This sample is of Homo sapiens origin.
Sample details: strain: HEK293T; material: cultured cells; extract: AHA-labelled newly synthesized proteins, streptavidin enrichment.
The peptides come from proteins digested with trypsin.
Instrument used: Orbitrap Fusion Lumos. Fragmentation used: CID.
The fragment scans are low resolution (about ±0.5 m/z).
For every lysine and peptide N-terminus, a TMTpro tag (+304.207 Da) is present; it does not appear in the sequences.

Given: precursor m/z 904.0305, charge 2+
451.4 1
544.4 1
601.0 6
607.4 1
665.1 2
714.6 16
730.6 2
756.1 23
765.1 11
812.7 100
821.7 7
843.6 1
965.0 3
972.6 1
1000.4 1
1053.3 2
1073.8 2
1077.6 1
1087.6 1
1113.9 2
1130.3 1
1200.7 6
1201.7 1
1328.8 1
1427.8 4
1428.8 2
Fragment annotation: 1200.7 -> b8, 1427.8 -> b10, 730.6 -> b4, 1428.8 -> b10 13C, 972.6 -> b6, 1328.8 -> b9, 1201.7 -> b8 13C, 1087.6 -> b7, 607.4 -> y5, 843.6 -> b5
Match: LQAILEDIQVTLF
ID confidence: 90%
Molecular formula: C78[13C]7H140N16[15N]2O24 | Calculated monoisotopic mass: 1806.0463 Da | Cleavages seen: 7 of 12 | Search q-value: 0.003 | From protein: Bifunctional glutamate/proline--tRNA ligase (EPRS1, P07814) | Protein positions: 1401-1413 | Taxon: Homo sapiens | Neutral mass: 1806.046 Da | Termini: one end was not made by the enzyme | Stretches of unproven order: L1-I4, T11-F13